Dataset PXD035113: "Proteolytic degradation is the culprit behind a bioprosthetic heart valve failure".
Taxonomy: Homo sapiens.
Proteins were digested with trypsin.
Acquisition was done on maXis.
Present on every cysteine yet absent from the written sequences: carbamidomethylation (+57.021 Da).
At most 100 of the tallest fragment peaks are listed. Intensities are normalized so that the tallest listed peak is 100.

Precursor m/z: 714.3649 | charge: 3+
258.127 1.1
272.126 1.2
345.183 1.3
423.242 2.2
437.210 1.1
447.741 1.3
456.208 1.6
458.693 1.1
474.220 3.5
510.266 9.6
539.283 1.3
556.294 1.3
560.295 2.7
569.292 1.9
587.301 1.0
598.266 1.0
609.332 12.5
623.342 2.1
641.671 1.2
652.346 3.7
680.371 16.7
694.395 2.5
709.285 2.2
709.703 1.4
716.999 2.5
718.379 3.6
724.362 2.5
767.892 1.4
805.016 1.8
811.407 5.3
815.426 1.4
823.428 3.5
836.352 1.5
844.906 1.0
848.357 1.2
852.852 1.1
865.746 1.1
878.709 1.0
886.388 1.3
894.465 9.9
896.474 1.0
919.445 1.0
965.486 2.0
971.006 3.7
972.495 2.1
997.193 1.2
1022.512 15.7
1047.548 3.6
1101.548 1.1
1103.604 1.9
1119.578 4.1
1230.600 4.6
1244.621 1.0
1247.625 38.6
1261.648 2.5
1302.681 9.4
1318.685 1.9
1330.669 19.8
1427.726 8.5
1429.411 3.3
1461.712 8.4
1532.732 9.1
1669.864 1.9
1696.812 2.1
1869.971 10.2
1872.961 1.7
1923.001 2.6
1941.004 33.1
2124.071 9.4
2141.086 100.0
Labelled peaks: 423.24 (y3); 510.27 (y4); 609.33 (y5); 680.37 (y6); 811.41 (y7); 965.49 (y9); 1022.51 (y10); 1247.63 (y12); 1869.97 (y18); 1941.00 (y19); 971.01 (y19++); 272.13 (b3); 474.22 (b5); 587.30 (b6); 724.36 (b7); 823.43 (b8); 894.47 (b9); 447.74 (b9++); 1119.58 (b11); 560.30 (b11++); 1330.67 (b14); 1461.71 (b15); 1532.73 (b16); 1230.60 (y12-NH3); 1923.00 (y19-H2O); 456.21 (b5-H2O); 569.29 (b6-H2O); 1101.55 (b11-H2O); 1302.68 (a14); 2141.09 (prec)
Hits:
1. AEATTLHVAPQGT(-h2o)AMAVSTFR, highly likely
Mods: dehydration on T13
Formula: C93H149N27O29S
Precursor error: -0.3 ppm
Cleavages seen: 14 of 20
Organism: Homo sapiens
Precursor neutral mass: 2140.073 Da
Order not fixed by the main ion series: A1-E2, P10-Q11, T13-A14, T19-R21